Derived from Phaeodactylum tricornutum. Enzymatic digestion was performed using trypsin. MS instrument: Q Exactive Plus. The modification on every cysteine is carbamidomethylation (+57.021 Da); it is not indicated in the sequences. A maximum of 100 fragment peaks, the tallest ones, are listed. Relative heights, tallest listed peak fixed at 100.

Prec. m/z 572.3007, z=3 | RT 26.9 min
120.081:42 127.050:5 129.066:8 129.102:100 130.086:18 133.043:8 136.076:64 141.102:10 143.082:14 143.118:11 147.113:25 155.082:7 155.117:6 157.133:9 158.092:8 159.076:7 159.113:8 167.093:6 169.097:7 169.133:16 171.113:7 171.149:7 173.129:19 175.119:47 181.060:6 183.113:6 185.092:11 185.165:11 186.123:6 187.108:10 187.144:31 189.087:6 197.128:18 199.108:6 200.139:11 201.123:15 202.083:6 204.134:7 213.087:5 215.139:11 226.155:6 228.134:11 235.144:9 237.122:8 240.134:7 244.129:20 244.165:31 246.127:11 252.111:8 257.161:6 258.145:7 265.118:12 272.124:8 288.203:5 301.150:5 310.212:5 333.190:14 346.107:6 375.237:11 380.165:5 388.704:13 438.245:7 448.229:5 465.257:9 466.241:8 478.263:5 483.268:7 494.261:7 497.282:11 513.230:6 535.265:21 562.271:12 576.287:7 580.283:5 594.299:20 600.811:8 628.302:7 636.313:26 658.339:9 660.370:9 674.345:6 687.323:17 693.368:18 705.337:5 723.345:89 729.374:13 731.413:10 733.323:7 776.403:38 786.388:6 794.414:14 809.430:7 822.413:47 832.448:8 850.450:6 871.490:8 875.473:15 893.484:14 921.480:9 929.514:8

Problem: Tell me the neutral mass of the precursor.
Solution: The value is 1713.880 Da, the product of (m/z − 1.00728) and 3.

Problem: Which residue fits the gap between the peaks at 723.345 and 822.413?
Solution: The step is 99.068; valine (V) has residue mass 99.068 and matches it.

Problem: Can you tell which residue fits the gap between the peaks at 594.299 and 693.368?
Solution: Measured gap 99.069 versus residue mass 99.068: a match to valine (V).

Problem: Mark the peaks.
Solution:
| m/z | ion |
|---|---|
| 175.119 | y_1 |
| 288.203 | y_2 |
| 375.237 | y_3 |
| 535.265 | y_4 |
| 636.313 | y_5 |
| 723.345 | y_6 |
| 822.413 | y_7 |
| 921.480 | y_8 |
| 215.139 | b_2 |
| 466.241 | b_4 |
| 594.299 | b_5 |
| 693.368 | b_6 |
| 794.414 | b_7 |
| 893.484 | b_8 |
| 158.092 | y_1-NH3 |
| 705.337 | y_6-H2O |
| 197.128 | b_2-H2O |
| 448.229 | b_4-H2O |
| 576.287 | b_5-H2O |
| 776.403 | b_7-H2O |
| 388.704 | b_7-H2O++ |
| 875.473 | b_8-H2O |
| 187.144 | a_2 |
| 438.245 | a_4 |
| 380.165 | int(NHQ) |
| 133.043 | imm. C(cam) |

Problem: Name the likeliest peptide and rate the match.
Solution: TINHQVTVVSTCSIR
Confidence in the match: very strong

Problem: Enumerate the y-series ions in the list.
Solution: y1, y2, y3, y4, y5, y6, y7 and y8.

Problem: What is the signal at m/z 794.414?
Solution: That's b_7 at m/z 794.414, in other words the first 7 residues (TINHQVT), charge 1+.

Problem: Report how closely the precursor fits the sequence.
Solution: A theoretical m/z of 572.3017 puts the error at -1.7 ppm.

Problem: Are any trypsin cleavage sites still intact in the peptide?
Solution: None were missed.